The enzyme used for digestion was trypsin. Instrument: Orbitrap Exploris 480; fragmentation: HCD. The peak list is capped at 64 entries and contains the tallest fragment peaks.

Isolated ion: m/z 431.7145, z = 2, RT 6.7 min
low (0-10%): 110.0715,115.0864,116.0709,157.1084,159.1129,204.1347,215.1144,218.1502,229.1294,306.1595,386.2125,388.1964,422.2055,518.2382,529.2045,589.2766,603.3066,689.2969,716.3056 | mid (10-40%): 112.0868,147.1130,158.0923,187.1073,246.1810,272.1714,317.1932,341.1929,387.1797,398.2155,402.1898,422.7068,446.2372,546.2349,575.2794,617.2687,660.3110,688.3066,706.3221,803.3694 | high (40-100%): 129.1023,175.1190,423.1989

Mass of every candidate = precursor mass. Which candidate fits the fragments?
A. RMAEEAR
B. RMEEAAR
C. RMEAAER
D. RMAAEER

RMEEAAR, candidate B. Matched ions (b and y): 5 for A, 8 for B, 5 for C and 4 for D.

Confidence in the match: 0.99
Peak labels: 423.20 [p-NH3++] | 175.12 [y1] | 706.32 [y6] | 688.31 [b6] | 660.31 [a6] | 158.09 [y1-NH3] | 617.27 [b5] | 546.23 [b4] | 317.19 [y3] | 422.71 [p-H2O++] | 112.09 [immonium R-NH3] | 575.28 [y5] | 446.24 [y4] | 229.13 [y2-NH3] | 589.28 [a5] | 157.11 [y1-H2O] | 529.20 [b4-NH3] | 518.24 [a4] | 689.30 [y6-NH3]